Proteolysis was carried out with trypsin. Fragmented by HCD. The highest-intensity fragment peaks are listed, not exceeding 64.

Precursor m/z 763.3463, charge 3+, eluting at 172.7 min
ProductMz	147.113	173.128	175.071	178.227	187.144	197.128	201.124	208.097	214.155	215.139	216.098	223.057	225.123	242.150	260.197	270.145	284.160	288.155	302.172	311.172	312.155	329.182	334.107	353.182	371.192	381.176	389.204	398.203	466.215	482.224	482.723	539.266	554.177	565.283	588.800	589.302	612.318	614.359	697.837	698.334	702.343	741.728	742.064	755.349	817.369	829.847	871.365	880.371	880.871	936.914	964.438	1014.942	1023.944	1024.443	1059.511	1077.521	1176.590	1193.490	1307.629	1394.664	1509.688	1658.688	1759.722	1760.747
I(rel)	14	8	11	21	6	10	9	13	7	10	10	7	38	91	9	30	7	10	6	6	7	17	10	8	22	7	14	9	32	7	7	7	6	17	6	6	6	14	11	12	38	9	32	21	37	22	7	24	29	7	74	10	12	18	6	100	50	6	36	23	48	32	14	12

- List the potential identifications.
  1. LQSSLTC[Methylthio]N[Deamidated]SMVLFDHVGC[Methylthio]LK, near certain

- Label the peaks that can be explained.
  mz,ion
1077.52,y9
242.15,b2
964.44,y8
1176.59,y10
1509.69,y13
225.12,b2-NH3
702.34,y6
817.37,y7
1307.63,y11
466.22,y4
1658.69,y14
270.15,int. SSL-H2O
880.87,y15++ isotope
880.37,y15++
1394.66,y12
829.85,y14++
755.35,y13++
1024.44,y18++ isotope
565.28,y5
329.18,b3
1759.72,y15
389.20,int. SSLT
147.11,y1
1023.94,y18++
698.33,y12++ isotope
697.84,y12++
175.07,int. SS
197.13,int. LT-H2O
215.14,int. LT
288.16,int. SSL
334.11,int. N[Deamidated]SM
216.10,int. QS
1014.94,y18-H2O++
398.20,b4-H2O
201.12,int. SL
260.20,y2
173.13,int. SL-CO
214.16,a2
871.37,y15-H2O++
284.16,int. SLT-H2O
539.27,y9++
482.72,y8++
312.16,b3-NH3
936.91,y16++
302.17,int. SLT
1193.49,b11-H2O
589.30,y10++ isotope
311.17,b3-H2O
588.80,y10++
187.14,int. LT-CO
1059.51,y9-H2O

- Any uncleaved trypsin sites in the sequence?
  Count: 0.